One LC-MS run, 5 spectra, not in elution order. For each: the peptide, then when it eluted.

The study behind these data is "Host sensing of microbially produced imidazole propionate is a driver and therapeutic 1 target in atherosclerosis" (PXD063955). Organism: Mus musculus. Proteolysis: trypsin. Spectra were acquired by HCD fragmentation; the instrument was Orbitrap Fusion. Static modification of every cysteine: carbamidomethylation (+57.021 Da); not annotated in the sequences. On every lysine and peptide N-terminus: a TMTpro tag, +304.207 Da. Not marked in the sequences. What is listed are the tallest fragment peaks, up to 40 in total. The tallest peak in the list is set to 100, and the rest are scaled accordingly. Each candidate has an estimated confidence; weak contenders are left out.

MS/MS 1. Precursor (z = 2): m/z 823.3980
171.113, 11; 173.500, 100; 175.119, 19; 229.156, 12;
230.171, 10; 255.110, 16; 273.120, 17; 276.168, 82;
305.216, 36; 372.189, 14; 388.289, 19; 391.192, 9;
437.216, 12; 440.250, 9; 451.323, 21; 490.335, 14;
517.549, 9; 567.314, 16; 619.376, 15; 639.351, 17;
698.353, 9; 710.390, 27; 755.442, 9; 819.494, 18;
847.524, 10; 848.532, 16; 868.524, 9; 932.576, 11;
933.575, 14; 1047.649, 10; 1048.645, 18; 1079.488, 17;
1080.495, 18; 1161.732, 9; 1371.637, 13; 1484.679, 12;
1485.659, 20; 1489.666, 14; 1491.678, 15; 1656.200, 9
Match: FDMLMSPEDTR
Posterior probability: 99%
Explained peaks:
mz,ion
175.119,y1 +R
276.168,y2 +T
391.192,y3 +D
1079.488,y9
567.314,b2 +FD
698.353,b3 +M
305.216,intact tag
1080.495,y9 M+1
RT: 209.1 min

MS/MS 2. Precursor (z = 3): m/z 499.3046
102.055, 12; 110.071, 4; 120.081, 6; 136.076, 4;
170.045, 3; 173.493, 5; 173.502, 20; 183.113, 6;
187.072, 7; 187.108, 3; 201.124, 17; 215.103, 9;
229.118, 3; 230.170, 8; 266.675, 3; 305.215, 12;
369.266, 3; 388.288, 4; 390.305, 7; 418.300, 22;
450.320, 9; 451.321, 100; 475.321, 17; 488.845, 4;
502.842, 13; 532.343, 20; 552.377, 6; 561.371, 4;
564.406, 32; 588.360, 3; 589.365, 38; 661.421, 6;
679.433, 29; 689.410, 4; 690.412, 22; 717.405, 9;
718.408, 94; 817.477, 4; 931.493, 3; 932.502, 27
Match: LGGGEVDLK
Posterior probability: 99%
Explained peaks:
mz,ion
451.321,y1 +K
564.406,y2 +L
679.433,y3 +D
418.300,b1 +L
475.321,b2 +G
532.343,b3 +G
589.365,b4 +G
718.408,b5 +E
817.477,b6 +V
932.502,b7 +D
661.421,y3-H2O
390.305,a1
561.371,a4
690.412,a5
187.072,internal-GE
187.108,internal-VD-CO
201.124,internal-EV-CO
215.103,internal-VD
229.118,internal-EV
102.055,imm E
305.215,intact tag
RT: 141.8 min

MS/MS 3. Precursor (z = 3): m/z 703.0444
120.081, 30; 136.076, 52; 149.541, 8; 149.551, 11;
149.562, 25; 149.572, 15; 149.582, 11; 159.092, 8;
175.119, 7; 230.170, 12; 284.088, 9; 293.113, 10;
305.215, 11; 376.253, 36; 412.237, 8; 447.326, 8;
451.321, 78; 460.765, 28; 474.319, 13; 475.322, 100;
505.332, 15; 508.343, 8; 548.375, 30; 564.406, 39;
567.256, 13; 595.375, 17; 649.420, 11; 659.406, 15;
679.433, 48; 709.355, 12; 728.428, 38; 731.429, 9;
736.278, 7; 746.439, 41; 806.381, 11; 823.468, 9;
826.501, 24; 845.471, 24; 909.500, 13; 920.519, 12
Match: AVPSSYEGDAFDLK
Posterior probability: 99%
Explained peaks:
mz,ion
451.321,y1 +K
564.406,y2 +L
679.433,y3 +D
826.501,y4 +F
376.253,b1 +A
475.322,b2 +V
659.406,b4 +PS
746.439,b5 +S
909.500,b6 +Y
728.428,b5-H2O
447.326,a2
293.113,internal-YE
120.081,imm F
136.076,imm Y
305.215,intact tag
RT: 195.6 min

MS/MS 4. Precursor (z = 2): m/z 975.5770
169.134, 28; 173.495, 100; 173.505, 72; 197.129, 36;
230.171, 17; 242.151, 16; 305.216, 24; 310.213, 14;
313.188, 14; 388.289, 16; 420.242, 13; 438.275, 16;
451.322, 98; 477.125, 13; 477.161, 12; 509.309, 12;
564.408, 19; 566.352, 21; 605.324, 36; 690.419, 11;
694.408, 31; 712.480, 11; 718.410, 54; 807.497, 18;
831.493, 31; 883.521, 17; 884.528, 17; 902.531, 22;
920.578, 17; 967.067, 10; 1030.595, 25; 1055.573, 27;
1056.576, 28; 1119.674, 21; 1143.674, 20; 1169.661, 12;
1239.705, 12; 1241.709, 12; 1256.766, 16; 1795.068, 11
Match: DNALLAQLIQDK
Posterior probability: 99%
Explained peaks:
mz,ion
451.322,y1 +K
566.352,y2 +D
694.408,y3 +Q
807.497,y4 +I
920.578,y5 +L
1119.674,y7 +AQ
420.242,b1 +D
605.324,b3 +NA
718.410,b4 +L
831.493,b5 +L
902.531,b6 +A
1030.595,b7 +Q
1143.674,b8 +L
1256.766,b9 +I
884.528,b6-H2O
690.419,a4
967.067,precursor-NH3++
242.151,internal-QL
313.188,internal-LAQ
305.216,intact tag
RT: 281.3 min

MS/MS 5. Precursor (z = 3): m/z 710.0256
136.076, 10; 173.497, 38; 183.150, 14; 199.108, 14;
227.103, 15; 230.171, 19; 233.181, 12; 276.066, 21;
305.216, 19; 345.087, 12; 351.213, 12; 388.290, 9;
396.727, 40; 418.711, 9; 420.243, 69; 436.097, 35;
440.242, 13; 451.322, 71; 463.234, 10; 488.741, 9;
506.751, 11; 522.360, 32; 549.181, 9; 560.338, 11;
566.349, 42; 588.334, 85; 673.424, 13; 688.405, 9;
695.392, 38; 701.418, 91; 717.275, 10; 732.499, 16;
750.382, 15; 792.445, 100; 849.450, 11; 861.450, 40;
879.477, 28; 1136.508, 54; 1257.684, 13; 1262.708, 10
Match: DPALCCDLSPEDK
Posterior probability: 99%
Explained peaks:
mz,ion
451.322,y1 +K
566.349,y2 +D
695.392,y3 +E
792.445,y4 +P
396.727,y4++
879.477,y5 +S
440.242,y5++
420.243,b1 +D
588.334,b3 +PA
701.418,b4 +L
861.450,b5 +C
1136.508,b7 +CD
560.338,a3
673.424,a4
199.108,internal-PE-CO
227.103,internal-PE
276.066,internal-CD
436.097,internal-CCD
549.181,internal-LCCD
717.275,internal-PALCCD
305.216,intact tag
RT: 142.3 min